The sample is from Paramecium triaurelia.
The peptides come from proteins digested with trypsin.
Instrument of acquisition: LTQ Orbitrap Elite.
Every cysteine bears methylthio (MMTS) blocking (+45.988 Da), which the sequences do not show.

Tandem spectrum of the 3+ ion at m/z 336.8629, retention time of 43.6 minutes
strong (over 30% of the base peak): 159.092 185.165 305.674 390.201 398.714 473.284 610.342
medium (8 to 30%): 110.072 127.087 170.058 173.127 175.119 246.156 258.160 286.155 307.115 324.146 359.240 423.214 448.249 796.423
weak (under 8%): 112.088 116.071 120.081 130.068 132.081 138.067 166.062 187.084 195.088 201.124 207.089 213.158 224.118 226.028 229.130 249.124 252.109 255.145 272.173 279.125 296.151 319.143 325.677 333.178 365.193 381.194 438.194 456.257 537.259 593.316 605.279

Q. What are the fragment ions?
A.
110.07  imm. H
112.09  imm. R-NH3
159.09  imm. W
175.12  y1
185.17  a2
213.16  b2
229.13  y2-NH3
246.16  y2
252.11  int. HN
258.16  int. VW-CO
286.16  int. VW
296.15  int. WH-CO
305.67  y5^2
324.15  int. WH
325.68  b5^2
359.24  y3
365.19  int. HNI
390.20  y6-NH3^2
398.71  y6^2
423.21  int. VWH
448.25  y7^2
456.26  y4-NH3
473.28  y4
537.26  int. VWHN
593.32  y5-NH3
610.34  y5
796.42  y6

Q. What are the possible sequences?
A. IVWHNIAR, 0.99

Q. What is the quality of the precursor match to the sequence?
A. Referenced to the computed m/z of 336.8628, the error is +0.4 ppm.

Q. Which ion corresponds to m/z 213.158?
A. m/z 213.158 is due to b2, that is, the first 2 residues (IV), charge 1+.